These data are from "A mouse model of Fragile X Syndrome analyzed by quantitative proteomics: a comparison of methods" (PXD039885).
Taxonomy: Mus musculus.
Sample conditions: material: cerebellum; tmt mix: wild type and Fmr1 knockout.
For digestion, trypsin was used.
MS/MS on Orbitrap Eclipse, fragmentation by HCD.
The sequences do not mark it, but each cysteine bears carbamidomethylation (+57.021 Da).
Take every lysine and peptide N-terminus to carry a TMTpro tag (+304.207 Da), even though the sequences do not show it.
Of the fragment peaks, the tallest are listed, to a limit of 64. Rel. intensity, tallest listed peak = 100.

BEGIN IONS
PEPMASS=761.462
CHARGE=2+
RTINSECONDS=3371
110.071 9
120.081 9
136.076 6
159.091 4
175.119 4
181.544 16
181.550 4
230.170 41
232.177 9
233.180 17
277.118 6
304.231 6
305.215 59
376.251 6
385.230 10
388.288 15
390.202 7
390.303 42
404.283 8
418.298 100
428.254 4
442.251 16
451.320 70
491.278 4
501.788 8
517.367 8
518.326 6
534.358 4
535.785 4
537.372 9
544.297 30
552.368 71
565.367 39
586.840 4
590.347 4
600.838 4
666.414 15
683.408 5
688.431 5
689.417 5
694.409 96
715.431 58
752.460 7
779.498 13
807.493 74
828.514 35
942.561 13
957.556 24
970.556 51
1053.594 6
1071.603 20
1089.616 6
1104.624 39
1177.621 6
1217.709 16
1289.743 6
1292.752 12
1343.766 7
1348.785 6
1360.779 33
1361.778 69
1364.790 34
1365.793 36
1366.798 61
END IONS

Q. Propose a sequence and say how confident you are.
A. LFELYTK
Assignment confidence: 99%
Other possibilities: n/a

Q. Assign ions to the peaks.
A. 120.08 (F immonium); 136.08 (Y immonium); 277.12 (int FE); 305.22 (cleaved tag); 390.20 (int FEL); 390.30 (a1); 418.30 (b1); 451.32 (y1); 534.36 (y2-H2O); 537.37 (a2); 552.37 (y2); 565.37 (b2); 666.41 (a3); 694.41 (b3); 715.43 (y3); 752.46 (prec-H2O²⁺); 779.50 (a4); 807.49 (b4); 828.51 (y4); 942.56 (a5); 957.56 (y5); 970.56 (b5); 1053.59 (b6-H2O); 1071.60 (b6); 1104.62 (y6)

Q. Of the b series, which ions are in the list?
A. b1, b2, b3, b4, b5 and b6.

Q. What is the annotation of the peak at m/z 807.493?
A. The peak at m/z 807.493 is b4: the first 4 residues (LFEL), charge 1+.

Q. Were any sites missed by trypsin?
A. No missed sites.

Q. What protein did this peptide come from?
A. Putative E3 ubiquitin-protein ligase UBR7 (Ubr7, Q8BU04), residues 88 to 94.